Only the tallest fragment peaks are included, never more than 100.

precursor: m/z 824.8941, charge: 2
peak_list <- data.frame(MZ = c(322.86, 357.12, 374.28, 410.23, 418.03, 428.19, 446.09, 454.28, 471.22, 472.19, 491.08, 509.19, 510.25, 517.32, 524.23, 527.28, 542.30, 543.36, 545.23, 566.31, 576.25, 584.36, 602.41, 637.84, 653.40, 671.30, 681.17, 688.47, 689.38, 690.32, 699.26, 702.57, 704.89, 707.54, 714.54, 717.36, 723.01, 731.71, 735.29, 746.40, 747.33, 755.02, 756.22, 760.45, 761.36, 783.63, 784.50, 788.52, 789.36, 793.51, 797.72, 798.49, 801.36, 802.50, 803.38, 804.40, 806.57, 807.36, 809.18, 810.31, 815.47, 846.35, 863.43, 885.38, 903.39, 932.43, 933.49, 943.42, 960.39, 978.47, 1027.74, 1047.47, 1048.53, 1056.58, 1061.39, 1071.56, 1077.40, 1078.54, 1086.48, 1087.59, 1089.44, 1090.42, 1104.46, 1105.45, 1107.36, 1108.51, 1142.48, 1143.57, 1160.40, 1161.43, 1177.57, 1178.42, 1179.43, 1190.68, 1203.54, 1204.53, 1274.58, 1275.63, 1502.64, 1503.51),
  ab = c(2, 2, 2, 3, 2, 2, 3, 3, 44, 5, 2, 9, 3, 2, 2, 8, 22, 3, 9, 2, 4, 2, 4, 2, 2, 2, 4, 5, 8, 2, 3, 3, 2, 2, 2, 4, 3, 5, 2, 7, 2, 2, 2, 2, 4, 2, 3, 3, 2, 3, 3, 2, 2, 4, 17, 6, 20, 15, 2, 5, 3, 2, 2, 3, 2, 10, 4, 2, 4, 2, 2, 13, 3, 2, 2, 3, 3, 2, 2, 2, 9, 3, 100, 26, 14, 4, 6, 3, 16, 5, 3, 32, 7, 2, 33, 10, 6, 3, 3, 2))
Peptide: GESTAVGDEGGFAPNLK
Chance of being right: 0.99
Modifications: none | Elemental formula: C70H109N19O27 | Matched intensity: 71% | Bonds covered: 11 of 16 | Order not fixed by the main ion series: G1-T4, P14-L16
Annotated peaks: 428.19 -> b5-H2O, 446.09 -> b5, 454.28 -> y4-NH3, 471.22 -> y4, 472.19 -> y4 M+1, 527.28 -> b6-H2O, 542.30 -> y5, 543.36 -> y5 M+1, 545.23 -> b6, 689.38 -> y6, 690.32 -> y6 M+1, 699.26 -> b8-H2O, 717.36 -> b8, 746.40 -> y7, 747.33 -> y7 M+1, 803.38 -> y8, 804.40 -> y8 M+1, 885.38 -> b10-H2O, 903.39 -> b10, 932.43 -> y9, 933.49 -> y9 M+1, 960.39 -> b11, 1047.47 -> y10, 1048.53 -> y10 M+1, 1086.48 -> y11-H2O, 1089.44 -> b12-H2O, 1090.42 -> b12-H2O M+1, 1104.46 -> y11, 1105.45 -> y11 M+1, 1107.36 -> b12, 1108.51 -> b12 M+1, 1160.40 -> b13-H2O, 1161.43 -> b13-H2O M+1, 1178.42 -> b13, 1179.43 -> b13 M+1, 1203.54 -> y12, 1204.53 -> y12 M+1, 1274.58 -> y13, 1502.64 -> b16, 1503.51 -> b16 M+1

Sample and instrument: Protein cleavage by trypsin. For these measurements the instrument was LTQ Orbitrap Velos and fragmentation was done by CID. Fragments were measured at unit resolution, so match them within 0.5 m/z.